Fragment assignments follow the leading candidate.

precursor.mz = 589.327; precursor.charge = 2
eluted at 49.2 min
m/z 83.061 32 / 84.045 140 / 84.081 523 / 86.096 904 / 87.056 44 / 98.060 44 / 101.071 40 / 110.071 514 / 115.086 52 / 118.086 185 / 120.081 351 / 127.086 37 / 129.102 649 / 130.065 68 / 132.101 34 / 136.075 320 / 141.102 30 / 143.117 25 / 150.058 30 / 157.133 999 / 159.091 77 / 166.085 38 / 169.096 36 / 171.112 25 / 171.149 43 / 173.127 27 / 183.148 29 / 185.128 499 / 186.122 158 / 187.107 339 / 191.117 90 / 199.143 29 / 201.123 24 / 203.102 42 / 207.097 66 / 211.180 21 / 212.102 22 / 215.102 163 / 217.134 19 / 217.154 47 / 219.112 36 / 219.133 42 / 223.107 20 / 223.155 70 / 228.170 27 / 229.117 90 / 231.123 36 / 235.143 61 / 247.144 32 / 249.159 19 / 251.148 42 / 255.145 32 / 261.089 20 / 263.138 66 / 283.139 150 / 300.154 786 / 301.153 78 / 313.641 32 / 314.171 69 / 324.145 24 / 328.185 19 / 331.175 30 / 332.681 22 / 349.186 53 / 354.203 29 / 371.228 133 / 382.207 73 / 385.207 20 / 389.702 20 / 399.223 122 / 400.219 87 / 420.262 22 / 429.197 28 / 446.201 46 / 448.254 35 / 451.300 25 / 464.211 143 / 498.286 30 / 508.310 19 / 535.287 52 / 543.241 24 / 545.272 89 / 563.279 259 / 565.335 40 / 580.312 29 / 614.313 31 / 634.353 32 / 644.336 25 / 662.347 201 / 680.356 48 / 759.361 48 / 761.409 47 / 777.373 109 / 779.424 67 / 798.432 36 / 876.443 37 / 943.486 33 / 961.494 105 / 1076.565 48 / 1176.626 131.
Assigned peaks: 157.133 a2, 86.096 imm(L/I), 300.154 b3, 84.081 imm(K-17), 185.128 b2, 187.107 DV-28 internal, 136.075 imm(Y), 662.347 y6-18, 118.086 y1, 215.102 DV internal, 186.122 GK internal, 464.211 DGKY internal, 371.228 a4, 399.223 b4, 961.494 b9, 229.117 LD internal, 400.219 VDGK internal, 314.171 DVV internal, 779.424 y7, 263.138 YV internal, 235.143 YV-28 internal, 349.186 GKY internal, 680.356 y6, 217.154 y2, 761.409 y7-18, 565.335 y5, 798.432 b8, 448.254 GKYV internal, 943.486 b9-18, 498.286 b5, 199.143 y2-18, 580.312 parent-18^2, 429.197 DVVD internal, 201.123 LD-28 internal, 328.185 LDV internal, 508.310 y4
Match: ALDVVDGKYVV - 99%
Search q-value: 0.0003
Observed mass: 1176.639 Da

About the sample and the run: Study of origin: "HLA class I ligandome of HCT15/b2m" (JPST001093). Material from Homo sapiens was analysed. Undigested sample; no protease applied. These spectra were measured on Q Exactive.